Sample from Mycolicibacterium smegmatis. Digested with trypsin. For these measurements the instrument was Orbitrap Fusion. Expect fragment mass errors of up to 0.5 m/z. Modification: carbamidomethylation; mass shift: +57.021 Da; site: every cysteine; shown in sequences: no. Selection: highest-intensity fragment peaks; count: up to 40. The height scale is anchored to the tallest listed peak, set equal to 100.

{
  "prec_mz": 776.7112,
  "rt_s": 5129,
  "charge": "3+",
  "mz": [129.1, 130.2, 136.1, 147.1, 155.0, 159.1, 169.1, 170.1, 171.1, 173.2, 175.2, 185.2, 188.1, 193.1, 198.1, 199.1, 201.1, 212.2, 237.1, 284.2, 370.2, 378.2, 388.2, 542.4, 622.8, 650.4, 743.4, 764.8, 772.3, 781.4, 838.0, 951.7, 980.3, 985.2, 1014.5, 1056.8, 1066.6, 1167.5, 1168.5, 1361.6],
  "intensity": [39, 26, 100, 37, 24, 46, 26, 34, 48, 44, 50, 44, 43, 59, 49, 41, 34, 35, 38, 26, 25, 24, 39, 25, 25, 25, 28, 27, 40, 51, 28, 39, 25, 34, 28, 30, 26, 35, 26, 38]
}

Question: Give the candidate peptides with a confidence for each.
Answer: QSPGGWQLIGHTDAVMFDVNR
Confidence: 0.99

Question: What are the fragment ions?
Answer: 159.1 -> Imm-W, 175.2 -> y1, 188.1 -> a2, 198.1 -> b2-H2O, 370.2 -> b4, 388.2 -> y3, 622.8 -> b12-H2O++, 650.4 -> y5, 781.4 -> y6, 951.7 -> y16++, 980.3 -> y17++, 1056.8 -> y19++, 1066.6 -> y9, 1167.5 -> y10, 1168.5 -> y10 isotope, 1361.6 -> y12